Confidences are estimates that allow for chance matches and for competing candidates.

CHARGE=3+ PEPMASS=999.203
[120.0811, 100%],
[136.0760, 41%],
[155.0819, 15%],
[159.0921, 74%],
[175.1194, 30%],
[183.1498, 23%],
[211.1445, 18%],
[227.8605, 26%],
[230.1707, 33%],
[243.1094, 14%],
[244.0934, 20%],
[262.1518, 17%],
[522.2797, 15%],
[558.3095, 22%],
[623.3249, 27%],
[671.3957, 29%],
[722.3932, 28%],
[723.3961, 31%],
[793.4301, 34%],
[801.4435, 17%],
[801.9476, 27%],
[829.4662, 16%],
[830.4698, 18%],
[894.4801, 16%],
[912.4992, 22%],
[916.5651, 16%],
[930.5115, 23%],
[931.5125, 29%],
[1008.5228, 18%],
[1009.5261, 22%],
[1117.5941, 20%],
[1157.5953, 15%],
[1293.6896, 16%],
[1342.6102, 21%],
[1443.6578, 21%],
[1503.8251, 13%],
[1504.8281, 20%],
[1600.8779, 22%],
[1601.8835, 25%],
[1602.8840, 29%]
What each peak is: 120.0811 imm(F) | 136.0760 imm(Y) | 175.1194 y1 | 230.1707 tag ion | 522.2797 b2 | 623.3249 b3 | 722.3932 b4 | 793.4301 b5 | 894.4801 b6 | 912.4992 y16-NH3++ | 1008.5228 b7 | 1009.5261 b7 iso1 | 1293.6896 y23-NH3++
Candidates:
1) [+229.1629]-YETVATNFLQPPLFDDLINLVSTR (confidence 90%)
Modified residues: a TMT 6/10/11-plex tag on the N-terminus; Elemental formula: C135[13C]4H216N31[15N]O41; Intensity explained: 39%; Source protein: LD10016p (Dmel\CG2004, Q9W3C3); Location: 235-258; Measured neutral mass: 2994.587 Da; Order taken from the database: Y1-E2, F8-T23

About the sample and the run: The origin of the sample is Drosophila melanogaster. Recorded for this sample: extract: iPOND streptavidin pull-down of EdU-labelled nascent chromatin; multiplexed conditions: EdU pulse and thymidine chase replicates. Digestion of the proteins employed trypsin. How were the ions fragmented? By HCD.